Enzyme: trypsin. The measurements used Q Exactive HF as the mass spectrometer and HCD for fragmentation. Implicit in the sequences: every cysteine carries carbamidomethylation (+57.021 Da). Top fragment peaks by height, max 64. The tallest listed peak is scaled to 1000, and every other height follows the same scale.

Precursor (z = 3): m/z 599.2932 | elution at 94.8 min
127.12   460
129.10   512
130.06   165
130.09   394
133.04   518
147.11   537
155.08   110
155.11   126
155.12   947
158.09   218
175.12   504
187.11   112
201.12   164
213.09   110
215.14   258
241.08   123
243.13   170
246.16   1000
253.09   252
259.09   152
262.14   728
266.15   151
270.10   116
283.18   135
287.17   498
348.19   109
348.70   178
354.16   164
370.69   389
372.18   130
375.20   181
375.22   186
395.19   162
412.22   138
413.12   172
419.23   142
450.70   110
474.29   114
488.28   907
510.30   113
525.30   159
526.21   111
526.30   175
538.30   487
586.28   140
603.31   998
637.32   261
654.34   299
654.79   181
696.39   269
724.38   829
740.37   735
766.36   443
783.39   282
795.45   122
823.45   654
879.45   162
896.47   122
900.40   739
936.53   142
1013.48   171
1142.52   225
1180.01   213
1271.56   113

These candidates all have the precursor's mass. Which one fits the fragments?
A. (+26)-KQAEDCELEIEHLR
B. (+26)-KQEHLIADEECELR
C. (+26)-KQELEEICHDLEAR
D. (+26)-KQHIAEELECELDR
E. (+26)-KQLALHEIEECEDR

C
In terms of matched b and y ions, the counts are 3 for A, 4 for B, 20 for C, 3 for D and 3 for E.

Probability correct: 85%
Peak assignments:
175.12 → y1 +R
246.16 → y2 +A
375.20 → y3 +E
488.28 → y4 +L
603.31 → y5 +D
740.37 → y6 +H
370.69 → y6(2+)
900.40 → y7 +C
450.70 → y7(2+)
1013.48 → y8 +I
1142.52 → y9 +E
1271.56 → y10 +E
155.12 → b1 +(+26)-K
283.18 → b2 +Q
412.22 → b3 +E
525.30 → b4 +L
654.34 → b5 +E
783.39 → b6 +E
896.47 → b7 +I
654.79 → b10(2+) +CHD
158.09 → y1-NH3
586.28 → y5-NH3
266.15 → b2-NH3
395.19 → b3-NH3
637.32 → b5-NH3
766.36 → b6-NH3
879.45 → b7-NH3
127.12 → a1
215.14 → int(EL-CO)
241.08 → int(EE-H2O)
243.13 → int(EL)
253.09 → int(HD)
259.09 → int(EE)
354.16 → int(ELE-H2O)
372.18 → int(ELE)
413.12 → int(CHD)
526.21 → int(ICHD)
133.04 → imm. C(cam)